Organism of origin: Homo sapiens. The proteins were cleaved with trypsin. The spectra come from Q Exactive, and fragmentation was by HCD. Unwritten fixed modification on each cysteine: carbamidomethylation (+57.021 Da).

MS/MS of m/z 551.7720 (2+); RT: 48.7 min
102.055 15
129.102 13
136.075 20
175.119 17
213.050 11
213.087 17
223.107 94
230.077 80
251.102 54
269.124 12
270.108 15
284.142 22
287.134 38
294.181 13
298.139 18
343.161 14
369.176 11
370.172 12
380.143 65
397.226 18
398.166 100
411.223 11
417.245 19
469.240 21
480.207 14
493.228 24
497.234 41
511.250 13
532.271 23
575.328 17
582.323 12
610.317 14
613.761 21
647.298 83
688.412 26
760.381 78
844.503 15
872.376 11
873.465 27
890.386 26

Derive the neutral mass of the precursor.
In daltons, 1101.529, from (m/z − 1.00728) × 2.

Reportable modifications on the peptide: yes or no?
Yes, record deamidation on Q8.

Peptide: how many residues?
It has 9 residues.

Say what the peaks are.
y(5) = 647.30; b(2) = 230.08; y(6) = 760.38; y(2)-17 = 287.13; y(7) = 873.47; y(4) = 532.27; y(3) = 417.25; y(1) = 175.12; b(3) = 343.16; b(2)-17 = 213.05

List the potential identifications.
DNLLDDLQ(deam)R, 0.98

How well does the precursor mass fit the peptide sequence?
The computed m/z is 551.7724; the error is therefore -0.7 ppm.

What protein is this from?
Desmin (DES, P17661), residues 181 to 189.

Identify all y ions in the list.
y1, y3, y4, y5, y6 and y7.